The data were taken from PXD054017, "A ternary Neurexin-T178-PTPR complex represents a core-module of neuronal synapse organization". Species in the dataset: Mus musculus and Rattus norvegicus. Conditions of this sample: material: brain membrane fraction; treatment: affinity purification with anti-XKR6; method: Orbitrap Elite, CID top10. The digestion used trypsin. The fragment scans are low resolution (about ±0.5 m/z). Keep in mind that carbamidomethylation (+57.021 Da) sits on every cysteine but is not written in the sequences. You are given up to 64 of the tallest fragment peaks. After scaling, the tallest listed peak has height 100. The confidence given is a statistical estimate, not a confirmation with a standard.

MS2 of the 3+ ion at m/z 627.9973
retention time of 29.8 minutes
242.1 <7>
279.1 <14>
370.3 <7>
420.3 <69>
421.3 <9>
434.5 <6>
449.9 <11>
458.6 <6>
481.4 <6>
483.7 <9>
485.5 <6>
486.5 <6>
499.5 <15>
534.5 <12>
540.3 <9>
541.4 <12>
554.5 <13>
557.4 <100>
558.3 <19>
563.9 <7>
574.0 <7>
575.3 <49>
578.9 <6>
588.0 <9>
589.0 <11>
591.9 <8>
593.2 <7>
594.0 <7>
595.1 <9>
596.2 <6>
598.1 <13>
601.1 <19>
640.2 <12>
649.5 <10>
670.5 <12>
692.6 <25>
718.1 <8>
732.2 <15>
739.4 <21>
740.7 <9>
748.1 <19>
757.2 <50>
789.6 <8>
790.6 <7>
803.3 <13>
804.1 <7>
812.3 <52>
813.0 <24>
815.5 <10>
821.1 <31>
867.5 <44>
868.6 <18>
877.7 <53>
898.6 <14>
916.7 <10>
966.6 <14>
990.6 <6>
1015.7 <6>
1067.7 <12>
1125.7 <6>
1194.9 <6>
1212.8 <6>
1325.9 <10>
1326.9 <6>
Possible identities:
* KLQESTQTVQS(-18.01)LHGSTR [strong, 85%]
Mods: dehydration on S11
Chemical formula: C78H132N26O28
Monoisotopic mass: 1880.9704 Da
Cleavages seen: 11 of 16
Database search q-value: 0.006
Residues the ladder does not order: S5-Q7, G14-R17
Peaks accounted for: 242.1 (b2); 420.3 (y4); 421.3 (y4 13C); 434.5 (y8++); 449.9 (b8-H2O++); 481.4 (b4-H2O); 483.7 (y9++); 499.5 (b9-H2O++ or b4); 534.5 (y10++); 540.3 (y5-NH3); 557.4 (y5); 558.3 (y5 13C); 598.1 (b11-H2O++ or y11++); 670.5 (y6); 692.6 (y13++); 732.2 (b13++); 739.4 (y7); 748.1 (y14-H2O++); 757.2 (y14++); 815.5 (b7); 821.1 (y15++); 867.5 (y8); 868.6 (y8 13C); 877.7 (y16++); 898.6 (b8-H2O); 916.7 (b8); 966.6 (y9); 1015.7 (b9); 1067.7 (y10); 1125.7 (b10-H2O); 1212.8 (b11); 1325.9 (b12); 1326.9 (b12 13C)